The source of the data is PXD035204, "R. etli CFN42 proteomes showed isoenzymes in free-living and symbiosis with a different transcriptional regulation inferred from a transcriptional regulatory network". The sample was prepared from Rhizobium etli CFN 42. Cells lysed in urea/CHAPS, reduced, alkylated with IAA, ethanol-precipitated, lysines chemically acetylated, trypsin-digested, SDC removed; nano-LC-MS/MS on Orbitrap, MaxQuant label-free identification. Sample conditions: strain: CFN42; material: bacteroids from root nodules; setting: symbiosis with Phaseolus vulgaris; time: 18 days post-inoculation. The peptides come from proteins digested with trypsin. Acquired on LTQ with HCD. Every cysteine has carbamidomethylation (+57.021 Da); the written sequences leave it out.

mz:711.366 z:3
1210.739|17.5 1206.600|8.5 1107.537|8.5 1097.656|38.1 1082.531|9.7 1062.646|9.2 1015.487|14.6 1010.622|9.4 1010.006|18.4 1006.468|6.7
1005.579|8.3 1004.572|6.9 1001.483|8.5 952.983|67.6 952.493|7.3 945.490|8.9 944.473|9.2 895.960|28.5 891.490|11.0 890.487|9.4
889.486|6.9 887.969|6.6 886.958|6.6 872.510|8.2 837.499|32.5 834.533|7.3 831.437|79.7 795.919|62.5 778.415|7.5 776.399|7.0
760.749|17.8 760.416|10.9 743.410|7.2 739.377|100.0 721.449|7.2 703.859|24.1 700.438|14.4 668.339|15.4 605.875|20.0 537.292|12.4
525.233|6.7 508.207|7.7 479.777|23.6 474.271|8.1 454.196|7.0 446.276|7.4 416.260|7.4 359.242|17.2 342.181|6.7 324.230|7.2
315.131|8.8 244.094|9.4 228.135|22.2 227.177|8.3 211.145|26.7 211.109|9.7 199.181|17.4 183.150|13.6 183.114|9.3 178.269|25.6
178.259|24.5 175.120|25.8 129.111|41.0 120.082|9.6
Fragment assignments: {"175.120": "y1", "446.276": "y4", "479.777": "y8^2", "537.292": "y9^2", "668.339": "y11^2", "703.859": "y12^2", "739.377": "y13^2", "795.919": "y14^2", "831.437": "y15^2", "895.960": "y16^2", "952.983": "y17^2", "1010.006": "y18^2", "228.135": "b2", "342.181": "b3", "886.958": "y16-H2O^2", "1001.483": "y18-NH3^2", "211.109": "b2-NH3", "454.196": "b4-NH3", "525.233": "b5-NH3", "244.094": "internal NE", "315.131": "internal NEA", "120.082": "immonium F"}
Possible identities: {"LNNEAIAAFDDNRLEGTLR": "99%"}
Modifications: none
Formula: C90H146N28O32
Theoretical neutral mass: 2131.0658 Da
Bonds covered: 12 of 18
Protein: HTH-type transcriptional regulator TtuA (RHE_CH00800, Q2KC25)
Protein positions: 78-96
Taxon: Rhizobium etli
Order taken from the database: F9-D10, N12-E15, G16-L18